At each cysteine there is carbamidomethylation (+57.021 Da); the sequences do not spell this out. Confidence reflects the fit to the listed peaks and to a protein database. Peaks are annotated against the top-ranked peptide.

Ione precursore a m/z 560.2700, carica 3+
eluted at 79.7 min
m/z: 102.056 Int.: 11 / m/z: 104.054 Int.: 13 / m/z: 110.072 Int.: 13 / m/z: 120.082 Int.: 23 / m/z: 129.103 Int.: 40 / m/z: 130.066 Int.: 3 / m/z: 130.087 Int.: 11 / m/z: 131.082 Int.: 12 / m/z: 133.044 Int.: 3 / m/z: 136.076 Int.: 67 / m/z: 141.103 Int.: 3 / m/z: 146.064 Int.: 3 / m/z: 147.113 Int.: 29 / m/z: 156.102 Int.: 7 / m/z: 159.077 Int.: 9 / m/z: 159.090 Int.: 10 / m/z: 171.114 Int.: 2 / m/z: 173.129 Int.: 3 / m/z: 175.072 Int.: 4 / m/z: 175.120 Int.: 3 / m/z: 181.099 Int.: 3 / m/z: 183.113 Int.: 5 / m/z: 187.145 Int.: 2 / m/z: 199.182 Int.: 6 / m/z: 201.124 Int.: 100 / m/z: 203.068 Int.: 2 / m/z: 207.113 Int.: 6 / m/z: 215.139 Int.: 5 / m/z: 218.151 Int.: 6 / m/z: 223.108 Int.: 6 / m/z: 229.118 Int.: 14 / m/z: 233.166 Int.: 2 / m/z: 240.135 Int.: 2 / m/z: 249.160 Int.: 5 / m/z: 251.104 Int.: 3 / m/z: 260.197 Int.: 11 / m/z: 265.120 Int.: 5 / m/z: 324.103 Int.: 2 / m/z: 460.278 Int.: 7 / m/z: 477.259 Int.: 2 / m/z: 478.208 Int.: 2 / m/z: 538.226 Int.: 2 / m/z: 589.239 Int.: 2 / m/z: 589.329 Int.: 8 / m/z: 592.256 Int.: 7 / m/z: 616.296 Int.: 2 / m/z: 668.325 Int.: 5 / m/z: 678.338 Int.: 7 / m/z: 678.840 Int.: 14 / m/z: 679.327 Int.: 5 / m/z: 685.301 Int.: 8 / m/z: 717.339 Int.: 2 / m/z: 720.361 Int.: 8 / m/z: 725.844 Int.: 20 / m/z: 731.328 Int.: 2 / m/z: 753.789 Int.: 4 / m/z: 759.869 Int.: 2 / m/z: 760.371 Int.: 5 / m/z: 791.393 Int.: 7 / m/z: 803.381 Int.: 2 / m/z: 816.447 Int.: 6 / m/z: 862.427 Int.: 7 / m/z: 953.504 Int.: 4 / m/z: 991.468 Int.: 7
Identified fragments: 147.113 = y1 | 260.197 = y2 | 460.278 = y4 | 589.329 = y5 | 720.361 = y6 | 791.393 = y7 | 862.427 = y8 | 991.468 = y9 | 668.325 = y12(2+) | 725.844 = y13(2+) | 229.118 = b2 | 129.103 = y1-H2O | 130.087 = y1-NH3 | 616.296 = y11-NH3(2+) | 717.339 = y13-NH3(2+) | 201.124 = a2 | 175.072 = int. DS-CO | 203.068 = int. DS | 102.056 = Imm-E | 104.054 = Imm-M
Matches:
1. DIDSEKEAAMEAEIK (prob. 0.99)
Matched intensity: 51%
Bond coverage: 10 of 14
Protein match: Transcription elongation regulator 1 (TCERG1, O14776)
Residues: 635-649
Measured neutral mass: 1677.788 Da
Order not fixed by the main ion series: D1-I2, S4-K6, A12-E13

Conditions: The sample under study is from Homo sapiens. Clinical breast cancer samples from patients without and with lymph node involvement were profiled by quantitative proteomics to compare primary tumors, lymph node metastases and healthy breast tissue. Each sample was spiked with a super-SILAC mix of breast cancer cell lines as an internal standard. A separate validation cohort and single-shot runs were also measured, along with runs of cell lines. The digestion used trypsin. Fragmentation was done with HCD.